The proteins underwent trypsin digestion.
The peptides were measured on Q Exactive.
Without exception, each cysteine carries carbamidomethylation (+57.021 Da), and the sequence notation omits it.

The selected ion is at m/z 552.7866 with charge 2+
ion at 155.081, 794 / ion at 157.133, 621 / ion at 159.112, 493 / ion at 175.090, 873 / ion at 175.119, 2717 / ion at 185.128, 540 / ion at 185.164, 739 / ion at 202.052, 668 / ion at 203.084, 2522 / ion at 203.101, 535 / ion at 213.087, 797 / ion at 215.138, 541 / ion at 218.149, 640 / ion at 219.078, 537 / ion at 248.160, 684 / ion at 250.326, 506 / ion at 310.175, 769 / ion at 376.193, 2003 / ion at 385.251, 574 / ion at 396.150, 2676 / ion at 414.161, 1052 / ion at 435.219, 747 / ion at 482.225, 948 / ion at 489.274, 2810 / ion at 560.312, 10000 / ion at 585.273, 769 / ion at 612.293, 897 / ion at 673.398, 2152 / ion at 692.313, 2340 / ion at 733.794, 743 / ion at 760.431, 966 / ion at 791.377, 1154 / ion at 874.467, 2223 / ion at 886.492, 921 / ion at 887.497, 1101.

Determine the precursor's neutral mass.
1103.559 Da. Working: subtract the proton mass 1.00728 from the m/z, then multiply by 2.

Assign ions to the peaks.
mz,ion
175.119,y1
376.193,y3
489.274,y4
560.312,y5
673.398,y6
760.431,y7
874.467,y8
213.087,b2-H2O
414.161,b4-H2O
203.101,a2
157.133,internal-IA-CO
185.128,internal-IA

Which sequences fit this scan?
ETNSIALSNR
Est. probability: 99%